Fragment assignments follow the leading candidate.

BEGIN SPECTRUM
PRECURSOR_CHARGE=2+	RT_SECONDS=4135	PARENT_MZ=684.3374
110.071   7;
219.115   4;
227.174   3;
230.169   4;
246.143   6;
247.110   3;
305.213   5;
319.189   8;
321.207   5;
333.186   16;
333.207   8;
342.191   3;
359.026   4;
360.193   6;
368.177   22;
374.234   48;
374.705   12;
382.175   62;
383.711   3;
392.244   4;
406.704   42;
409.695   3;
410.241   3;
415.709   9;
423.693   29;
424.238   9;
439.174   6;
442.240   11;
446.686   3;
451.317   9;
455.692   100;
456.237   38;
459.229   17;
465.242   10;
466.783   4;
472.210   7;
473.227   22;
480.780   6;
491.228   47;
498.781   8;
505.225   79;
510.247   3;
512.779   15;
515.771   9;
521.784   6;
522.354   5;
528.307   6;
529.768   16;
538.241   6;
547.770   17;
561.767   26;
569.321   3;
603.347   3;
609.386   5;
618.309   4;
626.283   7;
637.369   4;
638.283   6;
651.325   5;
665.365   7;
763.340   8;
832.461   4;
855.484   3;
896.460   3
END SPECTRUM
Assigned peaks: 246.143 y2 +LN | 896.460 y8 | 472.210 b1 +(+304.21)-S(+79.97) | 626.283 b3 +PG | 763.340 b4 +H | 382.175 b4++ | 455.692 b5++ +M(+15.99) | 505.225 b6++ +V | 561.767 b7++ +I | 618.309 b8++ +L | 832.461 y8-CH4SO | 528.307 b3-H3PO4 | 665.365 b4-H3PO4 | 333.186 b4-H3PO4++ | 406.704 b5-H3PO4++ | 446.686 b5-H2O++ | 456.237 b6-H3PO4++ | 512.779 b7-H3PO4++ | 569.321 b8-H3PO4++ | 219.115 int(M(+15.99)V-CO) | 227.174 int(IL) | 247.110 int(M(+15.99)V) | 360.193 int(M(+15.99)VI) | 439.174 int(PGHM(+15.99)) | 538.241 int(PGHM(+15.99)V) | 651.325 int(PGHM(+15.99)VI) | 110.071 immonium H | 305.213 tag ion
Top candidate: (+304.21)-S(+79.97)PGHM(+15.99)VILN, secure, 99%
PTMs: a TMTpro tag on the N-terminus, phosphorylation on S1 and oxidation on M5
Calculated monoisotopic mass: 1366.6641 Da
Mass error: -2.8 ppm
Cleavages seen: 7 of 8
Stretches of unproven order: P2-G3

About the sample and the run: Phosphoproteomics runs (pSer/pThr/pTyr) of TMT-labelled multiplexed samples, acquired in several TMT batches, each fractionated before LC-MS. Recorded for this sample: fraction: 5. Enzyme: trypsin. The spectra were recorded with HCD fragmentation.